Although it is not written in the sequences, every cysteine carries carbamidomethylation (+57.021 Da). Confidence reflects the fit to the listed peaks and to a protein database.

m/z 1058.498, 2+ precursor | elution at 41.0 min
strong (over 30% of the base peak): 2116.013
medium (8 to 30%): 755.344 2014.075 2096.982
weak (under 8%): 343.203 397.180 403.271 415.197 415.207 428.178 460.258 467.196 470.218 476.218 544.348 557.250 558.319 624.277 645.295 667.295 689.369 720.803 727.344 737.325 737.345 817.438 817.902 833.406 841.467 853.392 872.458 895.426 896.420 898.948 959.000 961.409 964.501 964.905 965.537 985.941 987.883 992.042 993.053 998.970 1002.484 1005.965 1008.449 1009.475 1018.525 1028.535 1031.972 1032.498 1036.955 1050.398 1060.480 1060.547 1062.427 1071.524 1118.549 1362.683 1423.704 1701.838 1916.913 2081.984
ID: AQQSPENPNWFQGTADAVR - probable
PTMs: none | Formula: C91H134N28O31 | Theoretical neutral mass: 2114.9770 Da | Intensity explained: 54% | Backbone bonds with an ion: 6 of 18 | Cleavage: one end was not made by the enzyme | Residues whose order the peaks leave open: A1-Q2, Q3-S4, P5-N7, P8-W10, F11-Q12, G13-A15, D16-R19
Peak labels: 2116.01 -> prec, 755.34 -> b7, 1701.84 -> y15, 1916.91 -> y17, 689.37 -> y7, 727.34 -> a7, 964.50 -> y9, 415.20 -> b4, 624.28 -> b6-17, 460.26 -> y4

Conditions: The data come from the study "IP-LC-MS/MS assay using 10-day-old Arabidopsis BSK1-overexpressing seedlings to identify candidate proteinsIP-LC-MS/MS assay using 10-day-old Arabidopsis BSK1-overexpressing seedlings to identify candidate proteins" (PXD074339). In terms of species, the sample is from Arabidopsis thaliana. Recorded for this sample: material: seedlings; time: 10 days; extract: anti-GFP immunoprecipitation. The sample was digested using trypsin. Spectra were recorded on timsTOF Pro using CID fragmentation.